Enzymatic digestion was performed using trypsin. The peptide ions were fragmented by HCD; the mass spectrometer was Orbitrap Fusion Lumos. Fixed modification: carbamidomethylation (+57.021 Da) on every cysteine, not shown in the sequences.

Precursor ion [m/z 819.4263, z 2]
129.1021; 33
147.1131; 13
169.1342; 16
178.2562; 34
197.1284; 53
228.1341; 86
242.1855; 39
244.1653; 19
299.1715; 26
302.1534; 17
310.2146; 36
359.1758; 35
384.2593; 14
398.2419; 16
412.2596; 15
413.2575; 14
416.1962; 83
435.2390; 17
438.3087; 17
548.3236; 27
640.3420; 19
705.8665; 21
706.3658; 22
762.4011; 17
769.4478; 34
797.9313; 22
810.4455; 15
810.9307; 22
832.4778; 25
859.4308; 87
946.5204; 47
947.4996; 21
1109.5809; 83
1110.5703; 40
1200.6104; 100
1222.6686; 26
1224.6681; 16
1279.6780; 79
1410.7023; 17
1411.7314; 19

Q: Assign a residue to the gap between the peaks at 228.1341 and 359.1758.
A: The gap amounts to 131.0417; the matching residue is methionine (M) at residue mass 131.0405.

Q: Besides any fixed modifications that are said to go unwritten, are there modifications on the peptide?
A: Yes, the peptide carries carbamylation on the N-terminus.

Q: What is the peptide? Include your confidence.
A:
- [Carbamyl]-ALMGLYNGQVLCKK	85%

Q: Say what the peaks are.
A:
147.1131,y1
435.2390,y3
548.3236,y4
832.4778,y7
946.5204,y8
1109.5809,y9
1222.6686,y10
1279.6780,y11
640.3420,y11(2+)
705.8665,y12(2+)
762.4011,y13(2+)
228.1341,b2
359.1758,b3
416.1962,b4
129.1021,y1-H2O
302.1534,int LMG
398.2419,int GQVL
706.3658,y12(2+) 13C

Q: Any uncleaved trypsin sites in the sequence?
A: 1 (after K13).